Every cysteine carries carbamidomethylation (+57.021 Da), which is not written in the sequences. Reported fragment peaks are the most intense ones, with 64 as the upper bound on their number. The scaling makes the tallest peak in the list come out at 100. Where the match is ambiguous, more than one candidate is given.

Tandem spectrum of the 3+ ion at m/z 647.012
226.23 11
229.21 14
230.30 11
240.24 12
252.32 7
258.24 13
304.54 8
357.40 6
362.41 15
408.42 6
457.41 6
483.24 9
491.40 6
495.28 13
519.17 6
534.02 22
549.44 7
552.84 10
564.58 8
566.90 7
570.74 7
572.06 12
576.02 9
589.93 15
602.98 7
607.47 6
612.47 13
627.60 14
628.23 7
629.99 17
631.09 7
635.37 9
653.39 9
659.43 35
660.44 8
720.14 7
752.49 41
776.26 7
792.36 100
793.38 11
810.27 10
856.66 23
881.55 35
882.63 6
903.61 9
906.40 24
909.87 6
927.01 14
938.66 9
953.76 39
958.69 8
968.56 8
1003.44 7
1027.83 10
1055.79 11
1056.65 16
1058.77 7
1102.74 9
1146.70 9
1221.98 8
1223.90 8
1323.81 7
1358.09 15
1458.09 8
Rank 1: VEKPQAVESSPKPAETNK [99%]
Modifications: none
Elemental formula: C83H139N23O30
Bond coverage: 9 of 17
Measured neutral mass: 1938.014 Da
Identified fragments:
226.23 11 n/a
229.21 14 b2
230.30 11 n/a
240.24 12 n/a
252.32 7 n/a
258.24 13 n/a
304.54 8 n/a
357.40 6 b3
362.41 15 y3
408.42 6 n/a
457.41 6 n/a
483.24 9 n/a
491.40 6 y4
495.28 13 n/a
519.17 6 n/a
534.02 22 n/a
549.44 7 n/a
552.84 10 n/a
564.58 8 n/a
566.90 7 n/a
570.74 7 n/a
572.06 12 n/a
576.02 9 n/a
589.93 15 n/a
602.98 7 n/a
607.47 6 n/a
612.47 13 n/a
627.60 14 n/a
628.23 7 n/a
629.99 17 n/a
631.09 7 n/a
635.37 9 n/a
653.39 9 b6
659.43 35 y6
660.44 8 y6+i
720.14 7 n/a
752.49 41 b7
776.26 7 n/a
792.36 100 y15(2+)
793.38 11 n/a
810.27 10 n/a
856.66 23 n/a
881.55 35 b8
882.63 6 b8+i
903.61 9 n/a
906.40 24 n/a
909.87 6 n/a
927.01 14 n/a
938.66 9 n/a
953.76 39 n/a
958.69 8 n/a
968.56 8 b9
1003.44 7 n/a
1027.83 10 n/a
1055.79 11 n/a
1056.65 16 n/a
1058.77 7 y10
1102.74 9 n/a
1146.70 9 n/a
1221.98 8 n/a
1223.90 8 n/a
1323.81 7 n/a
1358.09 15 n/a
1458.09 8 n/a

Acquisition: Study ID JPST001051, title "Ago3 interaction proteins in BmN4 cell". The sample comes from Bombyx mori. BmN4 lysate in Co-IP buffer with or without EDTA; anti-Ago3 antibody crosslinked to Protein G Dynabeads; SDS elution; nanoLC-MS/MS on LTQ Orbitrap Velos, positive mode, CID; Sequest HT search against UniProt Bombyx mori. Sample conditions: strain: BmN4; material: cell lysate; extract: anti-Ago3 immunoprecipitate. Digestion enzyme: trypsin. Setup: LTQ Orbitrap Velos, CID. Fragments were measured at unit resolution, so match them within 0.5 m/z.